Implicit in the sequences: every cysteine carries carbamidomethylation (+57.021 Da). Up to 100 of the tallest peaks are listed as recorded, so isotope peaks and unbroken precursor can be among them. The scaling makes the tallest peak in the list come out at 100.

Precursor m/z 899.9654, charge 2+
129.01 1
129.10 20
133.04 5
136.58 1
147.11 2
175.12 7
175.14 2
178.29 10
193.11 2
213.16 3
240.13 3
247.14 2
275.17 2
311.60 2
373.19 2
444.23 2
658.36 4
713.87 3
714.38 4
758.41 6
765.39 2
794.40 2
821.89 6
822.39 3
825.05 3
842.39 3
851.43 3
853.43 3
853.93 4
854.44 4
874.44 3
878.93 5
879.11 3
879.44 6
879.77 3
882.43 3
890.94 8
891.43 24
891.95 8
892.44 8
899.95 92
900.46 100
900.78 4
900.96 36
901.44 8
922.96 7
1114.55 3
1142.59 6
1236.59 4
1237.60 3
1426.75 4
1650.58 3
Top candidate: VLCPSNSQRVPSQAQK
Probability correct: 0.90
Calculated monoisotopic mass: 1797.9156 Da
Precursor mass error: +0.4 ppm
Share of listed intensity explained: 11%
Bond coverage: 5 of 15
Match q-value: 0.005
Protein: Aurora kinase A (Aurka, P97477)
Order not fixed by the main ion series: V1-L2, P4-V10, P11-A14
Ions assigned: 129.10 = y1-H2O | 133.04 = imm(C(cam)) | 147.11 = y1 | 213.16 = b2 | 275.17 = y2 | 373.19 = b3 | 658.36 = y6 | 713.87 = y13 2+ | 714.38 = y13 2+ isotope | 1426.75 = y13

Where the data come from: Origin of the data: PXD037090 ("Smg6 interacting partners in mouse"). Origin (species): Mus musculus. Conditions of this sample: material: chromatoid body from testis; genotype: control (Smg6 floxed, Ngn3-Cre negative); extract: DDX4 immunoprecipitation (chromatoid body isolation). Protease for the digest: trypsin. Instrument: LTQ Orbitrap Elite, HCD.